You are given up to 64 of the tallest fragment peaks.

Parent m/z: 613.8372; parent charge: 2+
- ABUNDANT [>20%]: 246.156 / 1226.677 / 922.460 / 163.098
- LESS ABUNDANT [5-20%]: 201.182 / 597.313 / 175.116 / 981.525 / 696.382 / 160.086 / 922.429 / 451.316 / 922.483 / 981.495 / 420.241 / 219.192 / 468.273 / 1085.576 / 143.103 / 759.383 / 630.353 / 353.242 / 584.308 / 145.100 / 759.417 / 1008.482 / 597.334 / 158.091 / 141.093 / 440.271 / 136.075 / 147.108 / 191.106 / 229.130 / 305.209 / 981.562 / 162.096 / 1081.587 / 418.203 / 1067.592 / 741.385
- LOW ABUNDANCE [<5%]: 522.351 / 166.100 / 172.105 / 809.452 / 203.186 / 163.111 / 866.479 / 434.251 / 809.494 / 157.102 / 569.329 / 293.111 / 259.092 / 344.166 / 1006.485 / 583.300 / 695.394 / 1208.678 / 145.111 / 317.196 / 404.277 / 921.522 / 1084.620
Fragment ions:
mz,ion
175.116,y(1)
246.156,y(2)
418.203,y(4)
630.353,y(6)
759.383,y(7)
468.273,b(1)
597.313,b(2)
696.382,b(3)
809.452,b(4)
866.479,b(5)
981.525,b(6)
158.091,y(1)-NH3
229.130,y(2)-NH3
741.385,y(7)-H2O
440.271,a(1)
569.329,a(2)
136.075,imm Y
305.209,tag ion
Candidate: [iTRAQ8plex]-YEVIGDAR
ID confidence: 99%
Modifications: an iTRAQ 8-plex tag on the N-terminus; Molecular formula: C47[13C]7H87N14[15N]O17; Explained intensity: 37%; Cleavages seen: 7 of 7; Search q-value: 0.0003; Protein: Ornithine aminotransferase (TEU_02055, A0A097QRX2); Position in protein: 363-370; Observed mass: 1225.660 Da; Residues the ladder does not order: none

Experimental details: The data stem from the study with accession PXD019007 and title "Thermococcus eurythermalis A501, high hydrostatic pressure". The sample originates from Thermococcus eurythermalis. Sample details: strain: A501; material: cells; medium: Thermococcales rich medium; genome: CP008887-CP008888. Digest: trypsin. Instrument used: TripleTOF 5600.